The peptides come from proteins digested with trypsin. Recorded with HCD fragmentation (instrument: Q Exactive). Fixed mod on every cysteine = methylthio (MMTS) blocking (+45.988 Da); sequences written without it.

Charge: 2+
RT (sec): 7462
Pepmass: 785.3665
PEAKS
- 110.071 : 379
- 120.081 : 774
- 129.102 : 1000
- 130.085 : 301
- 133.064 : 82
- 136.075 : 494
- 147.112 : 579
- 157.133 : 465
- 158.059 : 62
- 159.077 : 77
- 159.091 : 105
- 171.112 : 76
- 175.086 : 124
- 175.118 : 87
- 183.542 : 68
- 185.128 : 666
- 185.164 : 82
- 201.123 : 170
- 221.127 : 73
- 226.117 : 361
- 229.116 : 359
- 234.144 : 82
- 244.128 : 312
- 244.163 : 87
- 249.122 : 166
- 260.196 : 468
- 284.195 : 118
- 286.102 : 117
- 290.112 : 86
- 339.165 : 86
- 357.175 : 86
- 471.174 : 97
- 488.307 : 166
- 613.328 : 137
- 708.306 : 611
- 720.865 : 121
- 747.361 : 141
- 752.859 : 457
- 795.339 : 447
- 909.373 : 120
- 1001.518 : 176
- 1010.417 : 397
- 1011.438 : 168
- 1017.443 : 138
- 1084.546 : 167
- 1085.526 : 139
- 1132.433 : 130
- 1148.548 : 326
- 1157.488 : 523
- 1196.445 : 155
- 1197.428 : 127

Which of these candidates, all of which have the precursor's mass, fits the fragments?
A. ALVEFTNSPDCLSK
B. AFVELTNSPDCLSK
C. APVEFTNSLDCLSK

ALVEFTNSPDCLSK, listed as A.

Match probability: 0.99
What each peak is: 120.081 F immonium, 129.102 y(1)-H2O, 130.085 y(1)-NH3, 147.112 y(1), 157.133 a(2), 185.128 b(2), 234.144 y(2), 284.195 b(3), 708.306 y(6), 795.339 y(7), 909.373 y(8), 1010.417 y(9), 1157.488 y(10)